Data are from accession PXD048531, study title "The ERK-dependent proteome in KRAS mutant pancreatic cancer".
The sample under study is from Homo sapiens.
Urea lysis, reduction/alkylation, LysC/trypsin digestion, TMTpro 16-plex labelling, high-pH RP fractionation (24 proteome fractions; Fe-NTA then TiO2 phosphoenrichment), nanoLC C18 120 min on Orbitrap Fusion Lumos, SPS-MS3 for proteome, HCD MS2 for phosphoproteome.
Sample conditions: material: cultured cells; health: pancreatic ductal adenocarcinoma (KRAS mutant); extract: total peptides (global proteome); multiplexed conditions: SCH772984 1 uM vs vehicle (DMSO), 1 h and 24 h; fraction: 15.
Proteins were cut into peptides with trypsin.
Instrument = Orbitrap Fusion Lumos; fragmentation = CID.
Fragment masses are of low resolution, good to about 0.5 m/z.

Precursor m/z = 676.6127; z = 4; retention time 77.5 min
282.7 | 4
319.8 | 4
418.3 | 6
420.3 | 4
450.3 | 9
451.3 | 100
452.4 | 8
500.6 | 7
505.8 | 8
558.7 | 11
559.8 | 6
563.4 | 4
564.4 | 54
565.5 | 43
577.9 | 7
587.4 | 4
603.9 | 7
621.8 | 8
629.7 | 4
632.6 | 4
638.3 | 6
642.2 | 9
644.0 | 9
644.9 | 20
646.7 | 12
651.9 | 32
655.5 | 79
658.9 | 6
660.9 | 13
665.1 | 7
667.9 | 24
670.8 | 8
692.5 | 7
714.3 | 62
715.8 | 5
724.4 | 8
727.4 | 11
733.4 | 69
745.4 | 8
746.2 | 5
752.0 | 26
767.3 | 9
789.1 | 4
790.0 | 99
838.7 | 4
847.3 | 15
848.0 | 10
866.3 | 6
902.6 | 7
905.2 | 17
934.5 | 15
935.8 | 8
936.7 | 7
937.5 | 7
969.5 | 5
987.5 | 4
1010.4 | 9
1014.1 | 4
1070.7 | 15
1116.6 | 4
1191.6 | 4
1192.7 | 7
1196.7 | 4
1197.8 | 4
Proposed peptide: [+304.2071]-M[+15.9949]DAEQDPNVQVDHLNLLK[+304.2071]
Probability: 99%
PTMs: a TMTpro tag on the N-terminus, oxidation on M1 and a TMTpro tag on K18 | Chemical formula: C104[13C]14H193N27[15N]4O38S | Calculated mass: 2702.4195 Da | Bonds covered: 8 of 17 | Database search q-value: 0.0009 | Source protein: Nucleobindin-1 (NUCB1, Q02818) | Observed mass: 2702.422 Da | Residues the ladder does not order: M1-A3, P7-V9, Q10-N15
Identified fragments:
  282.7 y2++
  451.3 y1+
  564.4 y2+
  638.3 b3+
  646.7 y14+++
  651.9 b9-H2O++
  660.9 b9++
  692.5 y9++
  767.3 b4+
  790.0 y11-H2O++
  847.3 y12++
  905.2 y13++
  1010.4 b6+
  1014.1 b15++
  1070.7 b16++